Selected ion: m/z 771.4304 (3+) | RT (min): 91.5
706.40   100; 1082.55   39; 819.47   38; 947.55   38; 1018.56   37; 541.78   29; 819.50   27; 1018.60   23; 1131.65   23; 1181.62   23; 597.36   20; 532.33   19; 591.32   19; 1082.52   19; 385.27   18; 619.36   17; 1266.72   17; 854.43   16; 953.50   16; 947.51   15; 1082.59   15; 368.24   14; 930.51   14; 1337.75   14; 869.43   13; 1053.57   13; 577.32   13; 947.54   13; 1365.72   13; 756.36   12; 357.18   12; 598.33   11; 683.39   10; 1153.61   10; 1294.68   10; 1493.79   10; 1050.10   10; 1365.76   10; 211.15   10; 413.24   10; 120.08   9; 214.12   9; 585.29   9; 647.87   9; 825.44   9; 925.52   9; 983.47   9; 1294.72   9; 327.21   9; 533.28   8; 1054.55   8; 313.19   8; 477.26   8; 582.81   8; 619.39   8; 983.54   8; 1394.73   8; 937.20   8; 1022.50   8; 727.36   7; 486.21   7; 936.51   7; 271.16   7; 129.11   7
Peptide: VNLNRPMQEVLAQLSSFPIR (firm)
Elemental formula: C102H170N30O29S; Mass error: +9.6 ppm; Share of listed intensity explained: 60%; Backbone bonds with an ion: 14 of 19; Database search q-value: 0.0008; Protein match: fumarate hydratase (CHLRE_06g254400v5, A8HYA9); Residues: 410-429; Observed mass: 2311.269 Da; Stretches of unproven order: V1-N2, P6-M7, F17-R20
Peak labels:
532.33	y4
619.36	y5
706.40	y6
819.47	y7
947.54	y8
1018.56	y9
1131.65	y10
936.51	y16^2+
1050.10	y18^2+
214.12	b2
327.21	b3
597.36	b5
825.44	b7
953.50	b8
477.26	b8^2+
1082.55	b9
541.78	b9^2+
1181.62	b10
591.32	b10^2+
1294.68	b11
1365.72	b12
683.39	b12^2+
1493.79	b13
368.24	y3-17
930.51	y8-17
582.81	b10-17^2+
1054.55	a9
1266.72	a11
1337.75	a12
313.19	int. LAQ
357.18	int. QEV
413.24	int. EVLA

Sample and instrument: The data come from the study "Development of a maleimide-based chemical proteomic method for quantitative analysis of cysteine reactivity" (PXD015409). Source species: Chlamydomonas reinhardtii. The sample: strain: CC-2895 6145c mt-; genotype: wild type; material: cells; medium: Tris-acetate-phosphate (TAP); time: mid-log phase; treatment: N-propargylmaleimide labelling. The protease used was trypsin. The measurements were made on TripleTOF 5600.